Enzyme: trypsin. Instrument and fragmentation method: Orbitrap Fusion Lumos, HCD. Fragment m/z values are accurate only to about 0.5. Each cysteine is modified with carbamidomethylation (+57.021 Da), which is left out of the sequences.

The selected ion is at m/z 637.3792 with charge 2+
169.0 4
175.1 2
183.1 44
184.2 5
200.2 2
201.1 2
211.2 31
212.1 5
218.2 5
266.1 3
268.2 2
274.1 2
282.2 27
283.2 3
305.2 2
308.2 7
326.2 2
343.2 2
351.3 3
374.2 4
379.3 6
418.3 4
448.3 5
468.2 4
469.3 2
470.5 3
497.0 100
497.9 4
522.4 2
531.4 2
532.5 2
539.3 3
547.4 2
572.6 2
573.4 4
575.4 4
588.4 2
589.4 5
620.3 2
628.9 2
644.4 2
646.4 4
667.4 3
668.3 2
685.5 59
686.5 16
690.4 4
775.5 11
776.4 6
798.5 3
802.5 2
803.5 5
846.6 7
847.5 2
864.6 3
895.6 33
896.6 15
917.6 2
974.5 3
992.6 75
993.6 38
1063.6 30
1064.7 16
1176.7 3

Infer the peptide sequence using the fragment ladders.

The precursor at m/z 637.3792 with charge 2+ has a neutral mass of 1272.744 Da.

Start at 19.018 (water plus a proton) and follow the y series from the C-terminus:
y2 218.2: +199.2 = possibly A + K/Q
y4 418.3: +200.1 = possibly A + E, or L/I + S, or T + V
y5 531.4: +113.1 = L/I
y6 588.4: +57.0 = G
y7 685.5: +97.1 = P
y8 798.5: +113.0 = L/I
y9 895.6: +97.1 = P
y10 992.6: +97.0 = P
y11 1063.6: +71.0 = A
y12 1176.7: +113.1 = L/I
Difference between MH+ and the last y ion: 97.1 = P

Take a proton (1.007) as the start and read the b series from the N-terminus:
b2 211.2: +210.2 = possibly L/I + P
b3 282.2: +71.0 = A
b4 379.3: +97.1 = P
b6 589.4: +210.1 = possibly L/I + P
b7 686.5: +97.1 = P

Sequence with mass gaps: PLAPPLPGL[200.1][199.2]. I and L are not distinguished.

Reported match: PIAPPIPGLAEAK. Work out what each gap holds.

- AE: calculated 200.080, observed 200.1
- AK: calculated 199.132, observed 199.2
Its calculated mass is 1272.744 Da, and the precursor gives 1272.744.

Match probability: 99%
Fragment annotation:
183.1 → a2
200.2 → y2-H2O
211.2 → b2
218.2 → y2
282.2 → b3
343.2 → y7++
351.3 → a4
379.3 → b4
418.3 → y4
497.0 → y10++
531.4 → y5
588.4 → y6
589.4 → b6
667.4 → y7-H2O
685.5 → y7
686.5 → b7
798.5 → y8
895.6 → y9
896.6 → y9 M+1
974.5 → y10-H2O
992.6 → y10
993.6 → y10 M+1
1063.6 → y11
1064.7 → y11 M+1
1176.7 → y12